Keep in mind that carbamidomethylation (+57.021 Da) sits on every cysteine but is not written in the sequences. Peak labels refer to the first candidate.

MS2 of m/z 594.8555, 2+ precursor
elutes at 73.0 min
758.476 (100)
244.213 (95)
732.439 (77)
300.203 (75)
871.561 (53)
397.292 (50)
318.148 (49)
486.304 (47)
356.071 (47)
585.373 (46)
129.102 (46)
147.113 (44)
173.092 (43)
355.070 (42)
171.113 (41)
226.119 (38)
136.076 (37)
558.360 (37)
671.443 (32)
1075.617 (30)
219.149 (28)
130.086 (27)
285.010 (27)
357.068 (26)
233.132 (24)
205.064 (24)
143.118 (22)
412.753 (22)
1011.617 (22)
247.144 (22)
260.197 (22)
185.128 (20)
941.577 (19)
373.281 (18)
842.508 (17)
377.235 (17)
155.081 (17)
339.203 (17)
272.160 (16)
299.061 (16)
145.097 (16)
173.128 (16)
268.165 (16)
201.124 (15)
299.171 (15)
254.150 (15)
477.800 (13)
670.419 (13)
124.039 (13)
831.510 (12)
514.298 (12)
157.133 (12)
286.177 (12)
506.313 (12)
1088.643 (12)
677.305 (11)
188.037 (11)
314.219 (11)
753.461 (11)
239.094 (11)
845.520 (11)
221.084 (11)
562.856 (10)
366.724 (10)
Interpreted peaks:
y1 +K: 147.113
y2 +L: 260.197
y3 +L: 373.281
y5 +GQ: 558.360
y6 +I: 671.443
y7 +S: 758.476
y8 +I: 871.561
y10 +GM[+15.9949]: 1075.617
b2 +IG: 171.113
b3 +M[+15.9949]: 318.148
y1-H2O: 129.102
y1-NH3: 130.086
y10-CH4SO: 1011.617
b3-CH4SO: 254.150
a2: 143.118
p-CH4SO++: 562.856
internal IGQ: 299.171
Peptide call: IGM[+15.9949]ISIGQLLK [99%]
Modified residues: oxidation on M3 | Formula: C53H97N13O15S | Bond coverage: 9 of 10 | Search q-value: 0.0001 | Measured neutral mass: 1187.696 Da | Residues the ladder does not order: G7-Q8

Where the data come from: Species: Entamoeba histolytica HM-1:IMSS. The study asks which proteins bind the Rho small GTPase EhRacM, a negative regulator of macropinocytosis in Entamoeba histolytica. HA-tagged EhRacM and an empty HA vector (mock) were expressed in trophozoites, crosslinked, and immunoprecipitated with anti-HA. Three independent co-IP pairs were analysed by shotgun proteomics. Recorded for this sample: strain: HM-1:IMSS; material: trophozoites; genotype: HA-EhRacM overexpression; treatment: DSP crosslinking; medium: BIS medium; extract: anti-HA co-immunoprecipitation eluate. The sample was digested using trypsin. Mass spectrometer: Orbitrap Fusion Lumos.